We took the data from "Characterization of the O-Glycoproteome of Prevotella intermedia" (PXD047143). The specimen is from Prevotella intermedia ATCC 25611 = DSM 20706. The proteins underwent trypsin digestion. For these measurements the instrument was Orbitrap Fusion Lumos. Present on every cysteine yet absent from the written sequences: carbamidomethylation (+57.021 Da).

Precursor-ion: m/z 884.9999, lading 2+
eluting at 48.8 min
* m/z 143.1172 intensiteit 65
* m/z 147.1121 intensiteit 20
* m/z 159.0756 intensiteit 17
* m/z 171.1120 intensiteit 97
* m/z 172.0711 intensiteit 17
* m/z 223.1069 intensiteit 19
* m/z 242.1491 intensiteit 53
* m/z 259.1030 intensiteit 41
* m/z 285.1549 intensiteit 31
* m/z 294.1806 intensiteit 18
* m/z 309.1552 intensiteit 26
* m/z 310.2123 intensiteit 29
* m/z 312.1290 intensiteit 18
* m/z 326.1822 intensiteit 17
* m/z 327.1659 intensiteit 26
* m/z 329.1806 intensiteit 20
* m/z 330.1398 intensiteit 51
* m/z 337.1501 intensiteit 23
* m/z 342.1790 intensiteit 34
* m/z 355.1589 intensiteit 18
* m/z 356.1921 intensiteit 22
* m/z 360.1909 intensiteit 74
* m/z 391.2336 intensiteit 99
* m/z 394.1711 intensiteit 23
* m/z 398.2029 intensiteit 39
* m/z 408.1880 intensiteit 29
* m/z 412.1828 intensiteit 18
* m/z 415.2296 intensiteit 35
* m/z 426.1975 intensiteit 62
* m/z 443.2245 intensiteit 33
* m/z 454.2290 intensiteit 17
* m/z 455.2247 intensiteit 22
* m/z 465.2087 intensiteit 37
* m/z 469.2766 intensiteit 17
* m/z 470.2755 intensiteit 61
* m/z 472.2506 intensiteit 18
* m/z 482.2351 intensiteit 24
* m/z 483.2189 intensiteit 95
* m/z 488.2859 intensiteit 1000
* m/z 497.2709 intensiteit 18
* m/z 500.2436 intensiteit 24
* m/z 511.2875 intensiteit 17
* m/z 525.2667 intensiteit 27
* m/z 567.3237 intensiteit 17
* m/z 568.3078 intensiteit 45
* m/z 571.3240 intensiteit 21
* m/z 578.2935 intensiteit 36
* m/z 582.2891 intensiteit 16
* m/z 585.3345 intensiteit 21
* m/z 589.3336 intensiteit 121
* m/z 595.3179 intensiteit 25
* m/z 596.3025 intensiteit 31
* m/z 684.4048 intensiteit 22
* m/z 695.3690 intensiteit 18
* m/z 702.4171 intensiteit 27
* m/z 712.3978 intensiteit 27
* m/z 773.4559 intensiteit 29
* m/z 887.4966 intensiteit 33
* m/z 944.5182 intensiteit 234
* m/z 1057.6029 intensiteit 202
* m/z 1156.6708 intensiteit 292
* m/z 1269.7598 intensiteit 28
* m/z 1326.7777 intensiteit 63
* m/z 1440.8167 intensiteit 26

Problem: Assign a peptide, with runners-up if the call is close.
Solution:
  GIASNGIVIGNALTPPFK, 0.99

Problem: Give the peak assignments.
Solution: y4 488.2859; y11 1156.6708; y9 944.5182; y10 1057.6029; y5 589.3336; y3 391.2336; b2 171.1120; b6-NH3 483.2189; a2 143.1172; y13 1326.7777; b5-NH3 426.1975; y4-H2O 470.2755; b3 242.1491; int. ASNG 330.1398; int. SNG 259.1030; a5 415.2296; int. PPF 342.1790; b5 443.2245; y8 887.4966; int. NGI 285.1549; b7-NH3 596.3025; y7 773.4559; y12 1269.7598; y6 702.4171; b8 712.3978; y14 1440.8167; b7-H2O 595.3179; b6-H2O 482.2351; b6 500.2436; y6-H2O 684.4048; int. IGNA 356.1921; y5-H2O 571.3240; b4 329.1806; y1 147.1121; a6 472.2506; y2 294.1806; b8-NH3 695.3690; int. NG 172.0711; int. AS 159.0756

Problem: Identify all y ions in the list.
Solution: y1, y2, y3, y4, y5, y6, y7, y8, y9, y10, y11, y12, y13 and y14.

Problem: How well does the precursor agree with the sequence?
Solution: The calculated value is m/z 885.0014, and the resulting error is -1.7 ppm.

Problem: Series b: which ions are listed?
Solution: b2, b3, b4, b5, b6 and b8.